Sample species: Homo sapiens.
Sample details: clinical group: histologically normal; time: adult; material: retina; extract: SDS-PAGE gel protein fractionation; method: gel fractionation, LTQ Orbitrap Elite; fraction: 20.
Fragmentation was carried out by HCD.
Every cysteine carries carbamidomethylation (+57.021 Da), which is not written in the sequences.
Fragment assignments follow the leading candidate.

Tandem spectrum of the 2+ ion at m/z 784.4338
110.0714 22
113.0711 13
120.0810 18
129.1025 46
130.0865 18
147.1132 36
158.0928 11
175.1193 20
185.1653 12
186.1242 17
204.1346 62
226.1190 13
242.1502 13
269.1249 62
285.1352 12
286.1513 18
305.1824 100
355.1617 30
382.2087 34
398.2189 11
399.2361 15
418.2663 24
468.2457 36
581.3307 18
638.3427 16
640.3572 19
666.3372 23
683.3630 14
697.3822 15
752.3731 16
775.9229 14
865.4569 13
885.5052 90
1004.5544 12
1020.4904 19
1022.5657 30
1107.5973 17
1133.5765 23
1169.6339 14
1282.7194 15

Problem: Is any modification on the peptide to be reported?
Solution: The answer is yes: citrullination on R1.

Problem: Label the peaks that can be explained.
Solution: y1 +K at 147.1132, y2 +G at 204.1346, y3 +T at 305.1824, y4 +I at 418.2663, y8 at 885.5052, y9 +H at 1022.5657, y10 +F at 1169.6339, y11 +L at 1282.7194, b2 +R(+0.98)Q at 286.1513, b3 +L at 399.2361, b5 +FH at 683.3630, y1-H2O at 129.1025, y1-NH3 at 130.0865, y2-H2O at 186.1242, y9-H2O at 1004.5544, y12-NH3^2 at 697.3822, b2-NH3 at 269.1249, b3-NH3 at 382.2087, b5-NH3 at 666.3372, b8-NH3 at 1020.4904, b9-NH3 at 1133.5765, parent-NH3^2 at 775.9229, internal-QL at 242.1502, internal-FH at 285.1352, internal-PEQ at 355.1617, internal-LFH at 398.2189, internal-PEQL at 468.2457, internal-PEQLI at 581.3307, imm. H at 110.0714, imm. F at 120.0810

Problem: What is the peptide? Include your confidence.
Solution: R(+0.98)QLFHPEQLITGK
Assignment confidence: probable